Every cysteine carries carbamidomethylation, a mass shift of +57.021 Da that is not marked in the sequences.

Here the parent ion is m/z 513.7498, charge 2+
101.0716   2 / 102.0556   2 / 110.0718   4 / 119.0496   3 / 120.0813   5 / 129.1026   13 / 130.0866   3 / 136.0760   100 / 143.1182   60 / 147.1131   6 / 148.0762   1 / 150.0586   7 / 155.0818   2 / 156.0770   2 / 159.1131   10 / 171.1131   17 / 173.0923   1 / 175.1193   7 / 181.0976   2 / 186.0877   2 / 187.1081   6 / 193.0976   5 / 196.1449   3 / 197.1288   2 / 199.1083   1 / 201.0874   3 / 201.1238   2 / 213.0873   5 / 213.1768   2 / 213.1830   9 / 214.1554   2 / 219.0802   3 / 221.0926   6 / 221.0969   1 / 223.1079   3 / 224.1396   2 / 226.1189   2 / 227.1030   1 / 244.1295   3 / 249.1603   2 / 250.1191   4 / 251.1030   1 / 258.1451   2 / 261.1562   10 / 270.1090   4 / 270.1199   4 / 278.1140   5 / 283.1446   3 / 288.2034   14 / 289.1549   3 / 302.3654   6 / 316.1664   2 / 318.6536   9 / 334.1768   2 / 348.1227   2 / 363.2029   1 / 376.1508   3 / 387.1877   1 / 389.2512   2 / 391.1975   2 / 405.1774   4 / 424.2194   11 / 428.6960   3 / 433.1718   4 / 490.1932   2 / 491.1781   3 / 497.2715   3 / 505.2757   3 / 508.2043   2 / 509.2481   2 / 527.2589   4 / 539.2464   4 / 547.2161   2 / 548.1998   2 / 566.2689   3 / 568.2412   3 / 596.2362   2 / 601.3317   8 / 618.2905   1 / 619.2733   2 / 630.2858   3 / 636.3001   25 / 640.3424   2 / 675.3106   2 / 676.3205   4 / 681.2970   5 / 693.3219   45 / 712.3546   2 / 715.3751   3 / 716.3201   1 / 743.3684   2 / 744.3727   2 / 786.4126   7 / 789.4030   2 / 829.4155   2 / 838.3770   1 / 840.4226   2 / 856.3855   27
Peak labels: y1 +K 147.11, y2 +N 261.16, y3 +Y 424.22, y4 +D 539.25, y5 +P 636.30, y5^2+ 318.65, y6 +G 693.32, y7 +Y 856.39, y7^2+ 428.70, b2 +GL 171.11, b3 +Y 334.18, b4 +G 391.20, y1-H2O 129.10, y1-NH3 130.09, y2-NH3 244.13, y5-H2O 618.29, y5-NH3 619.27, y6-H2O 675.31, y7-H2O 838.38, b3-H2O 316.17, a2 143.12, a4 363.20, int GP 155.08, int YG-CO 193.10, int PD 213.09, int YG 221.09, int YN-CO 250.12, int GPD 270.11, int YN 278.11, int PDY 376.15, int YGPD 433.17, int PDYN 490.19, imm(Y) 136.08
Assignment: GLYGPDYNK - almost certain, 99%
Elemental formula: C47H67N11O15
Precursor mass error: +3.1 ppm
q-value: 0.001
Observed mass: 1025.485 Da

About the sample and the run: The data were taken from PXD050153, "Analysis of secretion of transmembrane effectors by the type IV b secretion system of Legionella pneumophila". Species: Legionella pneumophila. For digestion, trypsin was used. Run on Q Exactive, fragmented with HCD.